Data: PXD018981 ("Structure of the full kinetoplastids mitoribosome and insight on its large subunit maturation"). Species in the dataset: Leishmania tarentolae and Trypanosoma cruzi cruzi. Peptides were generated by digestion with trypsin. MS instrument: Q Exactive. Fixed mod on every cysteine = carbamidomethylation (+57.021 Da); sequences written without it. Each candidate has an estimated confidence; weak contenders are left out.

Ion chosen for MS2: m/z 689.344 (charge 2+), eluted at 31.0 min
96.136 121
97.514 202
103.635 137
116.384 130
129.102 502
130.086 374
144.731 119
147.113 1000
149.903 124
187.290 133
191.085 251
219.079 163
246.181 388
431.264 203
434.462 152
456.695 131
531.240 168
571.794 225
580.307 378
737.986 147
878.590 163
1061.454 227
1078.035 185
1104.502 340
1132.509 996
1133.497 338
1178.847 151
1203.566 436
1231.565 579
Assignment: SMPRAESSTGGAVK
ID confidence: 90%
Formula: C55H96N18O21S
Matched intensity: 64%
Bonds covered: 5 of 13
Organism: Trypanosoma cruzi
Observed mass: 1376.673 Da
Identified fragments:
  129.102 y1-H2O
  130.086 y1-NH3
  147.113 y1
  191.085 a2
  219.079 b2
  246.181 y2
  431.264 y5
  531.240 b11++
  571.794 y12-NH3++
  580.307 y12++
  1061.454 b11
  1132.509 b12
  1231.565 b13